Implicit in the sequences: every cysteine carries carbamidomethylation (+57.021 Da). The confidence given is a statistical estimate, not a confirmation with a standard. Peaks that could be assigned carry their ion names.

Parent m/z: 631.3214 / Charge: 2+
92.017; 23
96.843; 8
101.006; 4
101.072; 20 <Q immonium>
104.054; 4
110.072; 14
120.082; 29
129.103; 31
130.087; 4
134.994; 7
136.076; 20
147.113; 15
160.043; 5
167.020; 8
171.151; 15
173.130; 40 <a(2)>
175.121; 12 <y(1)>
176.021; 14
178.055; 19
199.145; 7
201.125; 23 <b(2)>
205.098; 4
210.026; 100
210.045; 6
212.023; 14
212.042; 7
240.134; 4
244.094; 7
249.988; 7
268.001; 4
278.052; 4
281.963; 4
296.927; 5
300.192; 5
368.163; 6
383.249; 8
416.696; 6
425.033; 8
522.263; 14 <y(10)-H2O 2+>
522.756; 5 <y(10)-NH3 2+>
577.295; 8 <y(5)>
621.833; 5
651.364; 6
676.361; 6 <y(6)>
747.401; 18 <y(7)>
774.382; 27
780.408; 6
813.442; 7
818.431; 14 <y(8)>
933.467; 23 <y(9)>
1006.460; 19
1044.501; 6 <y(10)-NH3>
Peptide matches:
1. SLQDAAVDLSSR | 0.99
Mods: none
Matched intensity: 27%
Backbone bonds with an ion: 7 of 11
Measured neutral mass: 1260.628 Da

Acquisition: Digestion of the proteins employed trypsin. The measurements were made on Q Exactive.